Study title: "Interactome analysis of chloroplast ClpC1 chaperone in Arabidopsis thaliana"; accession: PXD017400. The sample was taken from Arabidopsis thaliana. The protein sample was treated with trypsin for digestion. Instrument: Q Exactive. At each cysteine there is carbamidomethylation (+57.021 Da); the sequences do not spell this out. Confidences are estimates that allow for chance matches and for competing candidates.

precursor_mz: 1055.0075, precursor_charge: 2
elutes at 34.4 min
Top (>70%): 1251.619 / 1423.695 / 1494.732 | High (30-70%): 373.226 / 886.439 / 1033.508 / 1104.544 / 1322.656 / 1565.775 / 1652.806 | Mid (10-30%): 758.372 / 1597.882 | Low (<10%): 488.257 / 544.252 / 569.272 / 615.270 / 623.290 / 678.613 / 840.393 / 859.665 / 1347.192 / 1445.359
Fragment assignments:
ion	m/z
y3 +PTR	373.226
y7	758.372
y9 +GA	886.439
y10 +F	1033.508
y11 +A	1104.544
y12 +F	1251.619
y13 +A	1322.656
y14 +T	1423.695
y15 +A	1494.732
y16 +A	1565.775
y17 +S	1652.806
b8	615.270
b11-H2O	840.393
Assignment: GAAGAESAATAFAFGAGNVDPTR, probability 0.99
Mods: none
Chemical formula: C90H137N27O32
Bond coverage: 11 of 22
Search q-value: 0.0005
Measured neutral mass: 2108.000 Da
Stretches of unproven order: G1-E6, G15-A16, G17-D20, P21-R23